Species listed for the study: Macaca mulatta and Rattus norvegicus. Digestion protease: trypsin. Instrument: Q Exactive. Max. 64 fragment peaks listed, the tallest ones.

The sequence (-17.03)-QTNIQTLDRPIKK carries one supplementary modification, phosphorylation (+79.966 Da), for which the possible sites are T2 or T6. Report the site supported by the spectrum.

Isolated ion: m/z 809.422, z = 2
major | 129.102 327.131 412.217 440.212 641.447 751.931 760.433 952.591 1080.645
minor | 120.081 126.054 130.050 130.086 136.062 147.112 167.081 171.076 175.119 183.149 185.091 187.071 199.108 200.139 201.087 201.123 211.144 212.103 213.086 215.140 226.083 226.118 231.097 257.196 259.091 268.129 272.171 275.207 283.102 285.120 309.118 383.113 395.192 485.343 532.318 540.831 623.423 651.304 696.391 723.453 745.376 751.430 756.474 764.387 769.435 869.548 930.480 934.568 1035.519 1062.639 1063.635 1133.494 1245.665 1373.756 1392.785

Modification site T6, peptide (-17.03)-QTNIQT(+79.97)LDRPIKK. Checked against b2 at 213.086, b3 at 327.131 and b4 at 440.212: T6 fits, no fit for T2.

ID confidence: near certain
Fragment assignments: {"y1": 147.11, "y2": 275.21, "y4": 485.34, "y5": 641.45, "y6": 756.47, "y7": 869.55, "b2": 213.09, "b3": 327.13, "b4": 440.21, "b9": 1133.49, "y1-H2O": 129.10, "y1-NH3": 130.09, "y2-H2O": 257.20, "y8-H3PO4": 952.59, "y9-H3PO4": 1080.65, "y9-H3PO4^2": 540.83, "b3-H2O": 309.12, "b6-H3PO4": 651.30, "b7-H3PO4": 764.39, "b9-H3PO4": 1035.52, "b11-H3PO4": 1245.67, "b12-H3PO4": 1373.76, "a2": 185.09, "a4": 412.22, "parent-H3PO4^2": 760.43, "int PI-CO": 183.15, "int PI": 211.14}